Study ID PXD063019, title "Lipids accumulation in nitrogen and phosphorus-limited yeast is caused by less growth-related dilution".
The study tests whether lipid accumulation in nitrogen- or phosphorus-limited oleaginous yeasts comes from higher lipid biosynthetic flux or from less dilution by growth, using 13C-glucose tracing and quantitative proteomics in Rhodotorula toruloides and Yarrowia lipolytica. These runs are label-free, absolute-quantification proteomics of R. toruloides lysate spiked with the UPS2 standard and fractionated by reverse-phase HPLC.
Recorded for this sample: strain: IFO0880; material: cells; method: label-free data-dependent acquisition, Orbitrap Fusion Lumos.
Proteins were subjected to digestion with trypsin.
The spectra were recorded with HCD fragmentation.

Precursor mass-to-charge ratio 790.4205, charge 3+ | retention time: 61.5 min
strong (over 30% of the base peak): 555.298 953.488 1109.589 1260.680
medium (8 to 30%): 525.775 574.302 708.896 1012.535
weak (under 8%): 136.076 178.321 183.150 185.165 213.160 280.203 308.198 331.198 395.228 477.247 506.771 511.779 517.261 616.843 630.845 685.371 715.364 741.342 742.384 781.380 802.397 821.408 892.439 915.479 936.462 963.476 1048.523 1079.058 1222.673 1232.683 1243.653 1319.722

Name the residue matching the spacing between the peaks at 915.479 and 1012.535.
The separation is 97.056, consistent with proline (P) at residue mass 97.053.

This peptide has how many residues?
Residue count: 23.

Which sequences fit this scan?
- LVYTHAGPNPPIPPLSPEAEAAK	0.99

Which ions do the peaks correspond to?
136.076 Y immonium
185.165 a2
213.160 b2
308.198 internal PPI
395.228 internal PPLS
477.247 b9^2+
506.771 y10^2+
517.261 b10-NH3^2+
525.775 b10^2+
555.298 y11^2+
574.302 b11^2+
630.845 b12^2+
685.371 b6
708.896 y14^2+
715.364 y7
742.384 b7
802.397 y8
915.479 y9
936.462 b9-NH3
953.488 b9
1012.535 y10
1079.058 y21^2+
1109.589 y11
1222.673 y12
1232.683 a12
1243.653 b12-NH3
1260.680 b12
1319.722 y13